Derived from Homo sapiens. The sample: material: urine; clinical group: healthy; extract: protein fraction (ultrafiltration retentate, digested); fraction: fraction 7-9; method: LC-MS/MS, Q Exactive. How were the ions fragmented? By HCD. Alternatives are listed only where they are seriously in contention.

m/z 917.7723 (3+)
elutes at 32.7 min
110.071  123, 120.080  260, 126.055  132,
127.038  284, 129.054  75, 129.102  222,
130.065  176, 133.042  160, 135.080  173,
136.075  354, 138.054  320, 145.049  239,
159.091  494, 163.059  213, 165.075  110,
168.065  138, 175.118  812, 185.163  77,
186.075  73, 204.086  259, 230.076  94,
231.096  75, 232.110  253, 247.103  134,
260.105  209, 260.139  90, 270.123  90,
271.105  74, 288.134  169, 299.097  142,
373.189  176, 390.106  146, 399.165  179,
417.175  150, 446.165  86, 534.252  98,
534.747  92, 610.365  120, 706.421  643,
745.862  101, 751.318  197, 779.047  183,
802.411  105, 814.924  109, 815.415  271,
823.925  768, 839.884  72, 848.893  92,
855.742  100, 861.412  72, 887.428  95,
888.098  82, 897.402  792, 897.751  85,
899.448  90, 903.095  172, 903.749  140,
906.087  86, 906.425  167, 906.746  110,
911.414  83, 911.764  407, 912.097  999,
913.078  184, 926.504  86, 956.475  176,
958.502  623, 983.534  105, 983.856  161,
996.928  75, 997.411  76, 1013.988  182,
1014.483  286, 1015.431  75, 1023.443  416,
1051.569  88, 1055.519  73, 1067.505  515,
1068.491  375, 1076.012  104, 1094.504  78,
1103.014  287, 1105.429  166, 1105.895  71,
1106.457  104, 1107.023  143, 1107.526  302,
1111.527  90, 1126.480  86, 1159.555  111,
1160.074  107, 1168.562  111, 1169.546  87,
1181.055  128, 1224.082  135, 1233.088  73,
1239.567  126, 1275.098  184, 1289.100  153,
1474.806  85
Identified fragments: y(1) 175.118; y(6) 706.421; y(8) 958.502; y(13)(2+) 823.925; y(18)(2+) 1076.012; y(19)(2+) 1111.527; y(20)(3+) 779.047; y(22)(3+) 855.742; b(2) 288.134; b(3) 417.175; b(14)(2+) 839.884; b(15)(2+) 897.402; b(17)(2+) 1023.443; b(21)(2+) 1239.567; b(22)(2+) 1289.100; y(9)-18 1055.519; y(13)-18(2+) 814.924; y(13)-17(2+) 815.415; y(18)-17(2+) 1067.505; y(19)-17(2+) 1103.014; y(20)-17(2+) 1159.555; y(21)-17(2+) 1224.082; b(2)-18 270.123; b(3)-18 399.165; a(2) 260.139; precursor-18(3+) 911.764; precursor-17(3+) 912.097; internal-TE 231.096; imm(H) 110.071; imm(F) 120.080; imm(C(cam)) 133.042; imm(W) 159.091
Sequence: WTELAGC(cam)TADFRNRDHDTFLAVR
Estimated confidence: strong
Formula: C119H179N37O37S
Bonds covered: 11 of 22
Protein: Vesicular integral-membrane protein VIP36 (LMAN2, Q12907)
Order not shown by the fragments: G6-D10, F11-R14, H16-D17, T18-A21